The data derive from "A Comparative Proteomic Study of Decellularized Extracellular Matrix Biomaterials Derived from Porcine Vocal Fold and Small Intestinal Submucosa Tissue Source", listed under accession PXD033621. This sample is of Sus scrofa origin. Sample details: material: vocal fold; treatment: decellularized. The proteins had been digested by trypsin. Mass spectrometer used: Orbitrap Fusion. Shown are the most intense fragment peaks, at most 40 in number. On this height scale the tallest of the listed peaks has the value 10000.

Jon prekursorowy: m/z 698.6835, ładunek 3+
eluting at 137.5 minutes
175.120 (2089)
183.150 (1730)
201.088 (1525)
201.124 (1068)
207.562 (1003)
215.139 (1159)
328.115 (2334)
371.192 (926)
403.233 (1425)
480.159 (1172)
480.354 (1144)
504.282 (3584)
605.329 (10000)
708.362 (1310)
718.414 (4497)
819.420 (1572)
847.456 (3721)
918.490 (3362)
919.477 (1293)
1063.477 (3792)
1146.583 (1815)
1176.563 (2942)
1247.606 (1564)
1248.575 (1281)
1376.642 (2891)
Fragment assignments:
175.120 → y_1
201.088 → int(AE)
215.139 → int(IT)
328.115 → b_3
403.233 → y_3
504.282 → y_4
605.329 → y_5
718.414 → y_6
847.456 → y_7
918.490 → y_8
1063.477 → b_9
1176.563 → b_10
1247.606 → b_11
1376.642 → b_12
Top candidate: (fo)-SDPIQELHDLAEITTLDR - 0.80; or S(fo)DPIQELHDLAEITTLDR - 0.05